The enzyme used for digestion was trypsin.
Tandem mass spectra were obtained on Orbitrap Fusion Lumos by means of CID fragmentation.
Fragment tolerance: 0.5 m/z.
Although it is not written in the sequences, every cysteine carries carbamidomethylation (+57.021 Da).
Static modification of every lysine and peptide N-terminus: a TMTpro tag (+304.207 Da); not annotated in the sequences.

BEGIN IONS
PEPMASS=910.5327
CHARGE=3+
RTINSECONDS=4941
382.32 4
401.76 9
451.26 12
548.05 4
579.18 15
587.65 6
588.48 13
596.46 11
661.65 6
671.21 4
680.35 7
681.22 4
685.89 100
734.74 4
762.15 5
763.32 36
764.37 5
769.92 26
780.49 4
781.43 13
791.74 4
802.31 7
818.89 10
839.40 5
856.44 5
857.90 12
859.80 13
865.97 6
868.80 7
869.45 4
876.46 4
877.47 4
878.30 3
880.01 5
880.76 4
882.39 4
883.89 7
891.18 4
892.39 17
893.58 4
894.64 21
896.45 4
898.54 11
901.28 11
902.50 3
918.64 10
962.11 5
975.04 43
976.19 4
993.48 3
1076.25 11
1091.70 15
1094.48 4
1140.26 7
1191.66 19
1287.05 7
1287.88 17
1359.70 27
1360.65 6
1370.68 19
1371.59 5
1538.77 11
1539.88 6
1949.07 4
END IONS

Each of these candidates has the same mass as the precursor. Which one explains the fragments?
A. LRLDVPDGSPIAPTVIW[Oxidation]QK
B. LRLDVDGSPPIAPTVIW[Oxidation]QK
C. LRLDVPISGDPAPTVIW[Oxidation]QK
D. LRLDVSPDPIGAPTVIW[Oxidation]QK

The answer is LRLDVPISGDPAPTVIW[Oxidation]QK, option C. Matched b and y fragment ions: 23 for A, 23 for B, 26 for C and 22 for D.

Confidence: good
Peak assignments:
mz,ion
401.76,b4^2+
451.26,y1
579.18,y2
596.46,y7^2+
680.35,y9^2+
685.89,b10^2+
763.32,y3-H2O
769.92,b12^2+
781.43,y3
802.31,b4
818.89,b13^2+
857.90,y13-NH3^2+ or y13-H2O^2+
859.80,b14-H2O^2+
868.80,b14^2+
876.46,y4-H2O
877.47,y4-NH3
894.64,y4
918.64,b15^2+
975.04,b16^2+
993.48,y5
1076.25,b17^2+
1094.48,y6
1140.26,b18^2+
1191.66,y7
1359.70,y9
1360.65,y9 M+1
1370.68,b10
1371.59,b10 M+1
1538.77,b12
1539.88,b12 M+1
1949.07,b16